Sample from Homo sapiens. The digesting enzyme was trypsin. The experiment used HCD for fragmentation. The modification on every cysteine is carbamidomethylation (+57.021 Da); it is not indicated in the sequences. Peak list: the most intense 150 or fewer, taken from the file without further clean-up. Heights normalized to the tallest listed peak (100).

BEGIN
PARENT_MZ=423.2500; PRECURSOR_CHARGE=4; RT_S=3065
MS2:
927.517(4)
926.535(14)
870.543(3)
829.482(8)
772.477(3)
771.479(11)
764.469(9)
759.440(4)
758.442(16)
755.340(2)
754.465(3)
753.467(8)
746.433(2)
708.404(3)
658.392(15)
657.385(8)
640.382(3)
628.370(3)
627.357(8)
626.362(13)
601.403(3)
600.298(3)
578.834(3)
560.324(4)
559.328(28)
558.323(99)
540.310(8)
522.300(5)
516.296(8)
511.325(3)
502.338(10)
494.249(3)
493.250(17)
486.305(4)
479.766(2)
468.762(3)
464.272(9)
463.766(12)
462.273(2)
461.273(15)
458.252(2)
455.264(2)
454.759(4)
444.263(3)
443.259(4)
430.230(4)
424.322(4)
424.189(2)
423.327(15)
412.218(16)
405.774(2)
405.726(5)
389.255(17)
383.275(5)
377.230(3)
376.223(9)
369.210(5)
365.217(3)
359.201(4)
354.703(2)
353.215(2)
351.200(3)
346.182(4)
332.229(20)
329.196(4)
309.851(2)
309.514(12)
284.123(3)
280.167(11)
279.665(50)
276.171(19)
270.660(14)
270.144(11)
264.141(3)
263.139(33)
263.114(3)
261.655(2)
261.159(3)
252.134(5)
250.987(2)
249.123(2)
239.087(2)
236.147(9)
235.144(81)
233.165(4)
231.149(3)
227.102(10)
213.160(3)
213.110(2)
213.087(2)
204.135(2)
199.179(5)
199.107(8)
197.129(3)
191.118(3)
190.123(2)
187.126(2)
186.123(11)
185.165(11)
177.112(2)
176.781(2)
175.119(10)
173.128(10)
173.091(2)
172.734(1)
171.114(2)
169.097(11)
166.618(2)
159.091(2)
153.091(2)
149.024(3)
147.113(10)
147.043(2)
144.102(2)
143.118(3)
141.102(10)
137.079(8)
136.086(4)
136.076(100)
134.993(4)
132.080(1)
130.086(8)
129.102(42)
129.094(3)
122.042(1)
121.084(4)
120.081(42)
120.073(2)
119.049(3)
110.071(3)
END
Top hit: YVIFKIPATVPEGKK
Posterior probability: 90%
PTMs: none
Elemental formula: C82H132N18O20
Theoretical neutral mass: 1688.9865 Da
Precursor mass error: -9.2 ppm
Explained intensity: 75%
Cleavages seen: 11 of 14
Protein's organism: Homo sapiens
Observed mass: 1688.971 Da
Residues whose order the peaks leave open: Y1-V2, F4-I6
What each peak is: 120.081 F immonium, 121.084 F immonium 13C, 129.102 y1-H2O, 130.086 y1-NH3, 136.076 Y immonium, 137.079 Y immonium 13C, 141.102 internal-PA-CO, 147.113 y1, 166.618 y3^2, 169.097 internal-PA, 173.091 internal-AT, 185.165 internal-VI-CO, 186.123 internal-GK, 187.126 internal-GK 13C, 197.129 internal-VP, 199.107 internal-PE-CO, 213.160 internal-VI, 227.102 internal-PE, 233.165 internal-IF-CO, 235.144 a2, 236.147 a2 13C, 252.134 internal-PAT-H2O, 261.159 internal-IF, 263.139 b2, 264.141 b2 13C, 270.144 internal-PAT, 270.660 y5-H2O^2, 276.171 internal-FK, 279.665 y5^2, 280.167 y5^2 13C, 284.123 internal-PEG, 309.514 y9^3, 309.851 y9^3 13C, 329.196 y6^2, 332.229 y3, 369.210 internal-PATV, 376.223 b3, 377.230 b3 13C, 389.255 internal-IFK, 412.218 internal-PEGK, 443.259 y4-H2O, 454.759 y9-H2O^2, 455.264 y9-H2O^2 13C, 461.273 y4, 462.273 y4 13C, 463.766 y9^2, 486.305 internal-FKIP, 502.338 internal-IFKI, 540.310 y5-H2O, 558.323 y5, 559.328 y5 13C, 657.385 y6, 708.404 b13^2, 758.442 y7, 759.440 y7 13C, 764.469 b6, 829.482 y8, 926.535 y9